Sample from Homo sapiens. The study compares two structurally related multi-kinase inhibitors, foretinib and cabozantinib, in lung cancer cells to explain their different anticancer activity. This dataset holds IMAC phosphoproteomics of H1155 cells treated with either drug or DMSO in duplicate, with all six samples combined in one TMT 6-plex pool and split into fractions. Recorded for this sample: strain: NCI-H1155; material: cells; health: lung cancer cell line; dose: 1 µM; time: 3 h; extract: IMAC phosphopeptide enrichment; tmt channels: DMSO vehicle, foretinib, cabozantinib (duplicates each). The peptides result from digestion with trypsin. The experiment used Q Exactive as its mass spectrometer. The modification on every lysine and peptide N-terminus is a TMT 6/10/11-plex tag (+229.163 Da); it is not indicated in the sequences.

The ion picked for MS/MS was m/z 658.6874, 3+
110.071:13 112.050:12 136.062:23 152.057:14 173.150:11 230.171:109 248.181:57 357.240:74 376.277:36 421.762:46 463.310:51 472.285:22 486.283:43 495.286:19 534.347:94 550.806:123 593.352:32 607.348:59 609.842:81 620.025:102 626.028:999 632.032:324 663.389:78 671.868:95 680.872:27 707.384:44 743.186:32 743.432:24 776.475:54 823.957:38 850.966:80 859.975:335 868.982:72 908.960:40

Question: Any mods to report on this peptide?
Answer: Yes, the peptide bears phosphorylation on S3.

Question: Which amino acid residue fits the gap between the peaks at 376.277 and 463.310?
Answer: The gap comes to 87.033. The residue that fits is serine (S), residue mass 87.032.

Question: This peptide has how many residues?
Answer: Number of residues: 11.

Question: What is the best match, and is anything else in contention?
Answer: {"GKS[Phospho]EEELEASK": "99%"}

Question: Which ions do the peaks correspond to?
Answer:
| m/z | ion |
|---|---|
| 230.17 | cleaved tag |
| 357.24 | b3-H3PO4++ |
| 376.28 | y1 |
| 421.76 | b4-H3PO4++ |
| 463.31 | y2 |
| 486.28 | b5-H3PO4++ |
| 534.35 | y3 |
| 550.81 | b6-H3PO4++ |
| 607.35 | b7-H3PO4++ |
| 626.03 | prec-H3PO4+++ |
| 663.39 | y4 |
| 671.87 | b8-H3PO4++ |
| 707.38 | b9-H3PO4++ |
| 776.48 | y5 |

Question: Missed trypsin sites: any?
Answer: Missed after K2; count 1.

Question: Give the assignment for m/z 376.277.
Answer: m/z: 376.277 | Ion: y1 | Description: the last residue (K), charge 1+